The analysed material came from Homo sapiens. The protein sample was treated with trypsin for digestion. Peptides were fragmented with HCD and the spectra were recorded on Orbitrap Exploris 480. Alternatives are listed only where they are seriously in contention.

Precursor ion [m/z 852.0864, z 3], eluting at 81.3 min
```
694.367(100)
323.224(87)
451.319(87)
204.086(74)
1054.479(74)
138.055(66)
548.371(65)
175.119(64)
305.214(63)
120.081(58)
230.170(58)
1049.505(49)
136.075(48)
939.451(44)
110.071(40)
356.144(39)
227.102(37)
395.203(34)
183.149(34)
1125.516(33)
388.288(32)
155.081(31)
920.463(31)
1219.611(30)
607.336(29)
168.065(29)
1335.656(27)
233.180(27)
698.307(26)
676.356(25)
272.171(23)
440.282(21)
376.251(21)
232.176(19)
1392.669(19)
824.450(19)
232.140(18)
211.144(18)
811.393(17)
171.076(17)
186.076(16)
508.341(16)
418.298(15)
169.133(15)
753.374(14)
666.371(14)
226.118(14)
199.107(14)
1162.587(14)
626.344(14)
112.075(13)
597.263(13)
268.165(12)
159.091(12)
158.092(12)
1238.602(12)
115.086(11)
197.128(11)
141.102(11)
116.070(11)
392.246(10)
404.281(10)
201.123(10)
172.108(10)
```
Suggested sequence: (+304.21)-SNTSPEELGPLAN(+0.98)QLTSDYGR
Confidence: near certain
Not ruled out: none
PTMs: a TMTpro tag on the N-terminus and deamidation on N13
Calculated monoisotopic mass: 2553.2519 Da
Precursor mass error: -5.7 ppm
Intensity explained: 44%
Protein match: Talin-1 (TLN1, Q9Y490)
Observed mass: 2553.237 Da
What each peak is: 694.37 -> b4 | 1054.48 -> y9 | 175.12 -> y1 | 305.21 -> tag ion | 1049.51 -> b7 | 136.08 -> Imm-Y | 939.45 -> y8 | 356.14 -> int PEE | 395.20 -> y3 | 1125.52 -> y10 | 920.46 -> b6 | 1219.61 -> b9 | 607.34 -> b3 | 1335.66 -> y12 | 698.31 -> y6 | 676.36 -> b4-H2O | 1392.67 -> y13 | 232.14 -> y2 | 811.39 -> y7 | 666.37 -> a4 | 1162.59 -> b8 | 597.26 -> y5 | 268.17 -> int LGP | 158.09 -> y1-NH3 | 1238.60 -> y11 | 392.25 -> b1